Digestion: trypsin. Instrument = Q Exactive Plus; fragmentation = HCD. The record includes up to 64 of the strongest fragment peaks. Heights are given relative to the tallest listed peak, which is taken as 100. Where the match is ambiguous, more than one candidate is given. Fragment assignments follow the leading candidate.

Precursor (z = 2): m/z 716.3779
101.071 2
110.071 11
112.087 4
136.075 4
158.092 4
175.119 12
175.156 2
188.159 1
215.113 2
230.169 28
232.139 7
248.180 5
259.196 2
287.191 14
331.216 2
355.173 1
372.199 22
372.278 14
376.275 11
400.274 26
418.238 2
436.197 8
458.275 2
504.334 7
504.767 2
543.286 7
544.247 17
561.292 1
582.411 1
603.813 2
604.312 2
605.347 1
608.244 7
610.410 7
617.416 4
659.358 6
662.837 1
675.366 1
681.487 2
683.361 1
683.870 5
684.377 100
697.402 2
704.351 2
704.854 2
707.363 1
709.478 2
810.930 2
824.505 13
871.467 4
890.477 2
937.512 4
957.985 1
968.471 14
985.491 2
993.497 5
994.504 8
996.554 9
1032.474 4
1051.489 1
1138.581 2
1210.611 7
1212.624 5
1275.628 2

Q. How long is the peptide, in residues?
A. Number of residues: 12.

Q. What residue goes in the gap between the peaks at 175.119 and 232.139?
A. The interval measures 57.020 and matches glycine (G), residue mass 57.021.

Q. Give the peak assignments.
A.
175.119 y1 +R
232.139 y2 +G
436.197 y4 +GM[+15.9949]
608.244 y6 +GD
1032.474 y10
287.191 b1 +[+229.1629]-G
400.274 b2 +L
610.410 b4 +PI
709.478 b5 +V
824.505 b6 +D
996.554 b8 +GD
158.092 y1-NH3
215.113 y2-NH3
372.199 y4-CH4SO
544.247 y6-CH4SO
968.471 y10-CH4SO
259.196 a1
372.278 a2
582.411 a4
681.487 a5
684.377 prec-CH4SO++
707.363 prec-H2O++
112.087 Imm-R-NH3
230.169 cleaved tag

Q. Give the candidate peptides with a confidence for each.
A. [+229.1629]-GLPIVDGDGM[+15.9949]GR
ID confidence: near certain, 99%

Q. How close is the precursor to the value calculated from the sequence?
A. Error +1.5 ppm vs. calculated m/z 716.3768.

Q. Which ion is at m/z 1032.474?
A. The ion y10 gives the peak at m/z 1032.474; it corresponds to the last 10 residues (PIVDGDGMGR), charge 1+.

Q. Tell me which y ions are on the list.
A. y1, y2, y4, y6 and y10.

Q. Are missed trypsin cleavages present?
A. There are none.